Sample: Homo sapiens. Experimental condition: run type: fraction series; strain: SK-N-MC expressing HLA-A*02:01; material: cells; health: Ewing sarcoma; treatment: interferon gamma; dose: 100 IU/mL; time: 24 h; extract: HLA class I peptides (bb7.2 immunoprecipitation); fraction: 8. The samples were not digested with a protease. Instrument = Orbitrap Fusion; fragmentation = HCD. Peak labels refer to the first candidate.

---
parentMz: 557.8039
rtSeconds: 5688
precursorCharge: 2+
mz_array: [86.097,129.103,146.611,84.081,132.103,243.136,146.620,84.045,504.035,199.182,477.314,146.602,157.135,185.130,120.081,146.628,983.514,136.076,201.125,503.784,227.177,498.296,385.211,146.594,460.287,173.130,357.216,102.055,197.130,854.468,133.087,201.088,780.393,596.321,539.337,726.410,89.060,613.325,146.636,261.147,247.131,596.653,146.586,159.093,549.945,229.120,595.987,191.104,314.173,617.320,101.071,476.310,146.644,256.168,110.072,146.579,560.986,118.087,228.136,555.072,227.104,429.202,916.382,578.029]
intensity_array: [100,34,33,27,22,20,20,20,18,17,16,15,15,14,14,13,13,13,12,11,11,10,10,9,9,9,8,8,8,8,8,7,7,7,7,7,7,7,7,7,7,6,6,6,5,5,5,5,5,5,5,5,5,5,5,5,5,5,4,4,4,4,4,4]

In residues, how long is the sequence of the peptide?
The peptide has 10 residues.

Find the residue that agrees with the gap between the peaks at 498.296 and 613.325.
The match is aspartate (D): gap 115.029, residue mass 115.027.

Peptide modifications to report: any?
Modifications to report: none.

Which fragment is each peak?
y1 132.10, y2 261.15, y5 617.32, b2 185.13, b3 256.17, b4 385.21, b5 498.30, b6 613.33, b7 726.41, b8 854.47, b9 983.51, y2-18 243.14, a2 157.14, a4 357.22, int(LAE) 314.17, int(AEID) 429.20, immonium E-18 84.05, immonium L/I 86.10, immonium Q 101.07, immonium E 102.06

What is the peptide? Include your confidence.
ALAEIDLQEL
Reliability: very high
Other contenders: none close

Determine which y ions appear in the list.
y1, y2 and y5.